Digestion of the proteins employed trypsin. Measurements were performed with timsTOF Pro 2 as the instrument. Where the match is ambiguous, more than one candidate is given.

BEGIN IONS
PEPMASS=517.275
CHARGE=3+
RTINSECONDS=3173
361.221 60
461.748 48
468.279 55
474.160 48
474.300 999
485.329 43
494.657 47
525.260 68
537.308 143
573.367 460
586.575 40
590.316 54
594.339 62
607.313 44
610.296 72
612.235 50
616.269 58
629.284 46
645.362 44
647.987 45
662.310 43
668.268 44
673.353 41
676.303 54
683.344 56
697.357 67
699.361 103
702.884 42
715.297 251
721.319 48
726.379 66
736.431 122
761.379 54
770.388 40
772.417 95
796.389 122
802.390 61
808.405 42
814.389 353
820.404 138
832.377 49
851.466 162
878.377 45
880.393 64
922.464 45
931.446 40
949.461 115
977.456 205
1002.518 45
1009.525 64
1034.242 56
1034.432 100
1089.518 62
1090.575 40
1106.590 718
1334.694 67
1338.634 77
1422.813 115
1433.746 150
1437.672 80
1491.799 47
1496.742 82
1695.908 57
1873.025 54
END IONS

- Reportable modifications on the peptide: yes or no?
  No, nothing to report.

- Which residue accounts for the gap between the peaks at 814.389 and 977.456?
  Subtraction gives 163.067, which matches the residue mass of tyrosine (Y) (163.063).

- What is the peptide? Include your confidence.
  1) VSEKPSADYVLSVR [0.99]

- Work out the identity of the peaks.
  474.300 [y_4], 1106.590 [y_10], 573.367 [y_5], 814.389 [b_8], 977.456 [b_9], 851.466 [y_7], 736.431 [y_6], 796.389 [b_8-H2O], 949.461 [a_9], 699.361 [b_7], 1009.525 [y_9], 361.221 [y_3], 461.748 [y_8²⁺], 673.353 [y_12-H2O²⁺]

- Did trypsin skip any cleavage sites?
  Missed cleavages: none.

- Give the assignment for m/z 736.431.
  m/z 736.431 is assigned as y_6, that is, the last 6 residues (YVLSVR), charge 1+.

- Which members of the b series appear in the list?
  b7, b8 and b9.